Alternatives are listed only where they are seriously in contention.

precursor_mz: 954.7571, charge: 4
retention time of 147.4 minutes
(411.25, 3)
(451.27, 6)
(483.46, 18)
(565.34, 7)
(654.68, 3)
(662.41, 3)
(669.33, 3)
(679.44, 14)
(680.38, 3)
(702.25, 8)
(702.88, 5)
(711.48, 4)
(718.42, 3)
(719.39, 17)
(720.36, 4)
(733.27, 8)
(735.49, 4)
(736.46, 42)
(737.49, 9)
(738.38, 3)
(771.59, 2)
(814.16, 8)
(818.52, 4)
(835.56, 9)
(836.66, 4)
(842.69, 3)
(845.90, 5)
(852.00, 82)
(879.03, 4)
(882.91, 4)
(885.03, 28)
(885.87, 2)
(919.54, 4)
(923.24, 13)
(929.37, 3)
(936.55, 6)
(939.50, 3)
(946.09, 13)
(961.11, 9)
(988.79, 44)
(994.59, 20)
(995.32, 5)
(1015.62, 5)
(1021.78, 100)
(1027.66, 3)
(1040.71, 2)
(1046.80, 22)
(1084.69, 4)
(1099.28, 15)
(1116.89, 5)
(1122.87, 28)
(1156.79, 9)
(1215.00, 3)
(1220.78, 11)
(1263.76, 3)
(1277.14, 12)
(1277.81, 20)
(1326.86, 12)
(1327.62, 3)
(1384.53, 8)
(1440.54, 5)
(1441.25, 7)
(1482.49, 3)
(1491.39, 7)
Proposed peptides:
1. [TMTpro]-NYSPYYN[Deamidated]TIDDLK[TMTpro]DQIVDLTVGNNK[TMTpro], fairly high
Modified residues: a TMTpro tag on the N-terminus, deamidation on N7, a TMTpro tag on K13 and a TMTpro tag on K25; Mass error: -2.5 ppm; Intensity explained: 29%; Bond coverage: 13 of 24; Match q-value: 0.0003; Protein: Keratin, type I cytoskeletal 9 (KRT9, P35527); Organism: Homo sapiens; Measured neutral mass: 3814.999 Da; Order not shown by the fragments: N1-S3, P4-Y5, Y6-L12, D18-L19
Fragment annotation: 451.27 [y1], 679.44 [y3], 736.46 [y4], 835.56 [y5], 936.55 [y6], 1263.76 [y9], 669.33 [b3], 929.37 [b5], 882.91 [b12²⁺], 1099.28 [b13²⁺], 1156.79 [b14²⁺], 1220.78 [b15²⁺], 1277.14 [b16²⁺], 1326.86 [b17²⁺], 1491.39 [b20²⁺], 662.41 [y3-NH3], 718.42 [y4-H2O], 719.39 [y4-NH3], 818.52 [y5-NH3], 919.54 [y6-NH3], 680.38 [y3+i], 720.36 [y4-NH3+i], 737.49 [y4+i], 836.66 [y5+i]

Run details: The sample is from Homo sapiens. Sample conditions: strain: HEK293A; material: cells; extract: streptavidin pulldown of biotinylated proteins; multiplexed conditions: Galphaq(Q209L)-TurboID, Galphaq(wild type)-TurboID, TurboID-CaaX control. Proteins were proteolysed with trypsin. MS instrument: Orbitrap Fusion | fragmentation: CID. Fragments were measured at unit resolution, so match them within 0.5 m/z.